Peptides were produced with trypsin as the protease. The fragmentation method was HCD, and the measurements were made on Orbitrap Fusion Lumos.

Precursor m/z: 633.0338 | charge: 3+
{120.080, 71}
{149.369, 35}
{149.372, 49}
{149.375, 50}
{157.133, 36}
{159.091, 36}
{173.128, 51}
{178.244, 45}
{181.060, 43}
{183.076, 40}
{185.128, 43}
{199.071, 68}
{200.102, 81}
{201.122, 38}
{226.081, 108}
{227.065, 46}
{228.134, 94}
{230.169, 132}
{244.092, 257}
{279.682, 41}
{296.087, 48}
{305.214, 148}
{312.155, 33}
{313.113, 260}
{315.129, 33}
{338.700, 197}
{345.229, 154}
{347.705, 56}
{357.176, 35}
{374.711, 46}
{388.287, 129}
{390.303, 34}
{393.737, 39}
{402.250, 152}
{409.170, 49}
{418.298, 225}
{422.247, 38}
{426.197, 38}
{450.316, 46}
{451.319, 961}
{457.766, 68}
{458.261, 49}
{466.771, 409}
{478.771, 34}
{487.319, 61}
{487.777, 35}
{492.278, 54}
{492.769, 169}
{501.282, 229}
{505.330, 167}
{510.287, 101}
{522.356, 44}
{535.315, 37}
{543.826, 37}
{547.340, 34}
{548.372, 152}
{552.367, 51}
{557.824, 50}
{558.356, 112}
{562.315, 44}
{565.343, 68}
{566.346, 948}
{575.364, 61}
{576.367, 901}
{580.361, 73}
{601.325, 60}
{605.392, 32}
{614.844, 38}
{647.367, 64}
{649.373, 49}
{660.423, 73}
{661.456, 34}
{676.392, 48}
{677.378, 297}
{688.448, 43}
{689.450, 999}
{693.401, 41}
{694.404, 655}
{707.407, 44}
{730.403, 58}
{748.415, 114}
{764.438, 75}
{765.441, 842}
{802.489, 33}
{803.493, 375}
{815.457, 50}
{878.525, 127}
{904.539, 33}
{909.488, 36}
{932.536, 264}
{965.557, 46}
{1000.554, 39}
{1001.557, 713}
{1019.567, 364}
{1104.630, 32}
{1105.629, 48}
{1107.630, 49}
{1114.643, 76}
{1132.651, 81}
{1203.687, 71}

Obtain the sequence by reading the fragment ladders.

Precursor (3+) at m/z 633.0338: neutral mass 1896.080 Da.

The y-ion series, read from the C-terminus, with a start of 19.018 (water plus a proton):
y1 451.319: +432.301 = K(+304.21)
y2 566.346: +115.027 = D
y3 694.404: +128.058 = Q
y4 765.441: +71.037 = A
y5 878.525: +113.084 = L/I
y6 965.557: +87.032 = S
Mass difference, last y ion to MH+: 931.53 = an unassigned stretch

b ions: N-terminus first, starting mass one proton (1.007):
b1 418.298: +417.291 = L/I with the terminal +304.21
b2 505.330: +87.032 = S
b3 576.367: +71.037 = A
b4 689.450: +113.083 = L/I
b5 803.493: +114.043 = N
b6 932.536: +129.043 = E
b7 1019.567: +87.031 = S
b8 1132.651: +113.084 = L/I
b9 1203.687: +71.036 = A
(MH+ - H2O) less the final b ion: 675.39 = an unassigned stretch

Peptide match [TMTpro]-LSALNESLAQDK[TMTpro]; calc. mass 1896.081 Da. These steps cannot tell L from I.

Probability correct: 0.99
Marked peaks:
451.319,y1 +K[TMTpro]
566.346,y2 +D
694.404,y3 +Q
347.705,y3(2+)
765.441,y4 +A
878.525,y5 +L
965.557,y6 +S
418.298,b1 +[TMTpro]-L
505.330,b2 +S
576.367,b3 +A
689.450,b4 +L
803.493,b5 +N
932.536,b6 +E
1019.567,b7 +S
1132.651,b8 +L
1203.687,b9 +A
676.392,y3-H2O
677.378,y3-NH3
338.700,y3-H2O(2+)
748.415,y4-NH3
374.711,y4-NH3(2+)
487.319,b2-H2O
558.356,b3-H2O
1001.557,b7-H2O
1114.643,b8-H2O
390.303,a1
548.372,a3
661.456,a4
904.539,a6
157.133,int. AL-CO
173.128,int. SL-CO
185.128,int. AL
200.102,int. AQ
201.122,int. SL
226.081,int. NE-H2O
228.134,int. LN
244.092,int. NE
315.129,int. AQD
357.176,int. LNE
305.214,whole tag